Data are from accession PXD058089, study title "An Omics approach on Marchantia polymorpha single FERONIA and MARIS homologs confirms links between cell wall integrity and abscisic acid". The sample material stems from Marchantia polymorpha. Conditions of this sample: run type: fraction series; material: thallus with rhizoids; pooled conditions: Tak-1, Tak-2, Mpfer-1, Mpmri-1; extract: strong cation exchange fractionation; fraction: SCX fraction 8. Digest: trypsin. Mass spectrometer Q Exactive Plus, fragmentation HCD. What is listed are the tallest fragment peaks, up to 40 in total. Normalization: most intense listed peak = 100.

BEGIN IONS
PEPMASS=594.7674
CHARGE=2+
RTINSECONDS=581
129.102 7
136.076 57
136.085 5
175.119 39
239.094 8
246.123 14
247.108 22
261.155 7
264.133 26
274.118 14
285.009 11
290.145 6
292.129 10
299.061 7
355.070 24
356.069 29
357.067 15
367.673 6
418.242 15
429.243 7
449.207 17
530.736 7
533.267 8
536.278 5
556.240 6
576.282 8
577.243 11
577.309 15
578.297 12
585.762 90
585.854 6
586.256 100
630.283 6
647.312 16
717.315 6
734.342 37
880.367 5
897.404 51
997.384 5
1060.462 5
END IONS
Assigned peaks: 175.119 is y1 +R; 290.145 is y2 +D; 418.242 is y3 +K; 533.267 is y4 +D; 647.312 is y5 +N; 734.342 is y6 +S; 367.673 is y6²⁺; 897.404 is y7 +Y; 449.207 is y7²⁺; 1060.462 is y8 +Y; 530.736 is y8²⁺; 292.129 is b2 +QY; 630.283 is y5-NH3; 717.315 is y6-NH3; 274.118 is b2-H2O; 997.384 is b8-NH3; 264.133 is a2; 585.762 is prec-H2O²⁺; 586.256 is prec-NH3²⁺; 136.076 is immonium Y
Possible peptides:
1. QYYSNDKDR: 99%
Modifications: none
Elemental formula: C50H73N15O19
Theoretical neutral mass: 1187.5207 Da
Mass error: -0.4 ppm
Bonds covered: 8 of 8
Protein: 2-oxoglutarate dehydrogenase, mitochondrial (AXG93_4188s1010, A0A176WDE6)
Position in protein: 400-408
Protein's organism: Marchantia polymorpha
Stretches of unproven order: none